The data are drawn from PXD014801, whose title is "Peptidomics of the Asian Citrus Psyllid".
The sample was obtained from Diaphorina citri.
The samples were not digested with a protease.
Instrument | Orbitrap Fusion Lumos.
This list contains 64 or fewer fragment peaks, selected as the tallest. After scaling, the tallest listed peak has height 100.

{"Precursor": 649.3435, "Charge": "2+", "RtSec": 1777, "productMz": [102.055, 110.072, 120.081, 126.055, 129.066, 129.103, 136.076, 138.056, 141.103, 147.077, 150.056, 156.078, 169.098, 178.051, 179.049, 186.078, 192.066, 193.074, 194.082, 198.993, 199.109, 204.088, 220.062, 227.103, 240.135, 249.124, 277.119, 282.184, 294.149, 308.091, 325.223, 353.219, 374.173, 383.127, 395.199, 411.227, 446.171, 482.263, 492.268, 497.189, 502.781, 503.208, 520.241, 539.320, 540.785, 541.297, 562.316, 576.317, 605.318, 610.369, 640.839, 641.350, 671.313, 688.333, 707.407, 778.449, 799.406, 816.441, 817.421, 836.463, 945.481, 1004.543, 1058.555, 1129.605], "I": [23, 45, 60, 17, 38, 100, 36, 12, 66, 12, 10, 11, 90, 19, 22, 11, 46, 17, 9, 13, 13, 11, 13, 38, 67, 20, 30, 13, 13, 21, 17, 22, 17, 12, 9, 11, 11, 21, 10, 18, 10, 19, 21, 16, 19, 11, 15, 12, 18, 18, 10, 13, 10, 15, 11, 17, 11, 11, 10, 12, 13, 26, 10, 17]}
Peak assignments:
imm(E)	102.055
imm(F)	120.081
y1-H2O	129.066
a2	141.103
y1	147.077
b2	169.098
PE-CO internal	199.109
PE internal	227.103
b3	240.135
EF-CO internal	249.124
EF internal	277.119
PAL internal	282.184
y2	294.149
a4	325.223
b4	353.219
PEF internal	374.173
PALE internal	411.227
b5	482.263
b10(2+)	502.781
y4	520.241
PALEK internal	539.320
b11(2+)	576.317
y11-NH3(2+)	605.318
parent-NH3(2+)	640.839
y6	688.333
b7	707.407
b8	778.449
y7-NH3	799.406
y7	816.441
y8	945.481
b10	1004.543
y9	1058.555
y10	1129.605
Candidate: APALEKPAPEFE-[-0.9840] (near certain, 99%)
Precursor mass error: +0.8 ppm; Cleavages seen: 9 of 11; Protein: thioredoxin-dependent peroxiredoxin (LOC103507521, A0A1S4E9G9); Location: 2-13; Measured neutral mass: 1296.672 Da; Residues whose order the peaks leave open: A1-P2, P9-E10